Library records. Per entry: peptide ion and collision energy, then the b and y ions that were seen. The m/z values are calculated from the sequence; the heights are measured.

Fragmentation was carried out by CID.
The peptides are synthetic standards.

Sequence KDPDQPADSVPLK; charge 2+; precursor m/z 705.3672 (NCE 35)
(244.129 10) "b(2)"
(260.197 3) "y(2)"
(329.692 2) "y(6)^2"
(341.182 13) "b(3)"
(357.250 65) "y(3)"
(413.737 1) "y(8)^2"
(434.196 1) "b(8)^2"
(456.209 50) "b(4)"
(477.766 2) "y(9)^2"
(527.246 3) "b(10)^2"
(535.280 8) "y(10)^2"
(543.350 93) "y(5)"
(575.772 10) "b(11)^2"
(584.267 82) "b(5)"
(632.314 6) "b(12)^2"
(641.320 31) "y(12)^2"
(658.377 6) "y(6)"
(681.320 3) "b(6)"
(729.414 4) "y(7)"
(752.357 3) "b(7)"
(826.467 100) "y(8)"
(867.384 59) "b(8)"
(954.416 41) "b(9)"
(1053.485 70) "b(10)"
(1069.552 7) "y(10)"
(1150.537 3) "b(11)"
(1166.605 94) "y(11)"
(1263.622 12) "b(12)"
(1281.632 21) "y(12)"

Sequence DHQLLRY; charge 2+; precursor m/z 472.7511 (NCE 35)
(253.093 85) "b(2)"
(338.182 19) "y(2)"
(381.152 24) "b(3)"
(382.214 46) "b(6)^2"
(415.238 79) "y(6)^2"
(451.266 26) "y(3)"
(494.236 10) "b(4)"
(564.350 52) "y(4)"
(607.320 8) "b(5)"
(692.409 100) "y(5)"
(763.421 1) "b(6)"

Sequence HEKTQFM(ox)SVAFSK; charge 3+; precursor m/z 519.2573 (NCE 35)
(234.145 27) "y(2)"
(267.109 27) "b(2)"
(381.213 20) "y(3)"
(386.193 13) "b(6)^2"
(395.204 7) "b(3)"
(452.250 40) "y(4)"
(459.711 13) "b(7)^2"
(466.731 13) "y(8)^2"
(496.251 20) "b(4)"
(503.227 20) "b(8)^2"
(551.319 20) "y(5)"
(552.761 20) "b(9)^2"
(588.279 27) "b(10)^2"
(624.310 13) "b(5)"
(638.351 93) "y(6)"
(645.332 60) "y(11)^2"
(661.814 33) "b(11)^2"
(705.330 20) "b(12)^2"
(709.853 100) "y(12)^2"
(771.378 13) "b(6)"
(785.386 33) "y(7)"
(932.455 20) "y(8)"

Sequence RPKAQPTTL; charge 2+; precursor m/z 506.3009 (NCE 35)
(233.150 21) "y(2)"
(254.161 31) "b(2)"
(291.180 3) "b(5)^2"
(334.197 2) "y(3)"
(339.706 4) "b(6)^2"
(382.256 8) "b(3)"
(390.230 47) "b(7)^2"
(428.250 1) "y(8)^2"
(431.250 99) "y(4)"
(440.754 70) "b(8)^2"
(453.293 14) "b(4)"
(559.309 4) "y(5)"
(581.352 100) "b(5)"
(678.405 3) "b(6)"
(758.441 17) "y(7)"
(779.452 19) "b(7)"
(855.493 6) "y(8)"
(880.500 1) "b(8)"

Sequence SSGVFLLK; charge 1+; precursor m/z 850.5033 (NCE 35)
(260.197 11) "y(2)"
(331.161 11) "b(4)"
(373.281 59) "y(3)"
(478.230 33) "b(5)"
(520.349 86) "y(4)"
(591.314 100) "b(6)"
(619.418 9) "y(5)"
(676.439 92) "y(6)"
(704.398 73) "b(7)"
(763.471 6) "y(7)"

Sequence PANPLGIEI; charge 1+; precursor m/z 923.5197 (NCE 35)
(283.140 6) "b(3)"
(380.193 5) "b(4)"
(493.277 11) "b(5)"
(544.334 2) "y(5)"
(550.298 22) "b(6)"
(641.387 86) "y(6)"
(663.382 100) "b(7)"
(755.430 20) "y(7)"
(792.425 77) "b(8)"

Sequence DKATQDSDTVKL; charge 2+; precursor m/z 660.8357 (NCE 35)
(244.129 9) "b(2)"
(260.197 32) "y(2)"
(315.166 6) "b(3)"
(359.265 27) "y(3)"
(373.669 6) "b(7)^2"
(389.203 2) "y(7)^2"
(416.214 7) "b(4)"
(431.183 2) "b(8)^2"
(460.313 25) "y(4)"
(481.707 4) "b(9)^2"
(503.756 2) "y(9)^2"
(531.241 8) "b(10)^2"
(544.273 9) "b(5)"
(575.340 11) "y(5)"
(595.288 14) "b(11)^2"
(603.322 50) "y(11)^2"
(746.332 5) "b(7)"
(777.399 18) "y(7)"
(861.358 45) "b(8)"
(905.457 11) "y(8)"
(962.406 10) "b(9)"
(1006.505 35) "y(9)"
(1061.475 100) "b(10)"
(1077.542 52) "y(10)"
(1189.570 3) "b(11)"

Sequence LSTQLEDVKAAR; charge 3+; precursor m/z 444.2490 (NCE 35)
(201.123 6) "b(2)"
(223.148 1) "y(4)^2"
(272.682 29) "y(5)^2"
(317.193 4) "y(3)"
(394.717 13) "y(7)^2"
(451.259 29) "y(8)^2"
(515.288 21) "y(9)^2"
(544.357 1) "y(5)"
(565.812 100) "y(10)^2"
(609.328 46) "y(11)^2"
(787.383 3) "b(7)"
(788.426 2) "y(7)"

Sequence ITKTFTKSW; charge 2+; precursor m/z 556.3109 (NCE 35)
(205.097 13) "y(1)"
(215.139 7) "b(2)"
(292.129 29) "y(2)"
(343.234 11) "b(3)"
(410.750 3) "b(7)^2"
(420.224 12) "y(3)"
(444.282 17) "b(4)"
(449.245 100) "y(7)^2"
(454.266 15) "b(8)^2"
(499.769 55) "y(8)^2"
(521.272 20) "y(4)"
(591.350 8) "b(5)"
(668.340 40) "y(5)"
(692.398 11) "b(6)"
(769.388 81) "y(6)"
(820.493 38) "b(7)"
(897.483 31) "y(7)"
(907.525 12) "b(8)"
(998.531 7) "y(8)"

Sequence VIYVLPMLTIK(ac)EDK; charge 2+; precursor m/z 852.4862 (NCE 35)
(376.223 12) "b(3)"
(475.292 20) "b(4)"
(561.288 5) "y(4)"
(588.376 27) "b(5)"
(615.344 3) "y(10)^2"
(657.399 1) "b(11)^2"
(664.878 4) "y(11)^2"
(674.372 8) "y(5)"
(685.428 2) "b(6)"
(721.920 1) "b(12)^2"
(746.410 11) "y(12)^2"
(775.420 6) "y(6)"
(779.433 41) "b(13)^2"
(802.952 2) "y(13)^2"
(816.469 4) "b(7)"
(888.504 2) "y(7)"
(929.553 4) "b(8)"
(1019.544 1) "y(8)"
(1030.601 4) "b(9)"
(1116.597 100) "y(9)"
(1143.685 1) "b(10)"
(1229.681 18) "y(10)"
(1313.790 4) "b(11)"
(1328.749 4) "y(11)"
(1442.833 1) "b(12)"
(1491.813 3) "y(12)"
(1557.860 3) "b(13)"

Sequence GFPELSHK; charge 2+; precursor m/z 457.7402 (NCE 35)
(205.097 5) "b(2)"
(355.695 100) "y(6)^2"
(371.204 1) "y(3)"
(484.288 2) "y(4)"
(613.330 2) "y(5)"
(710.383 29) "y(6)"
(768.367 1) "b(7)"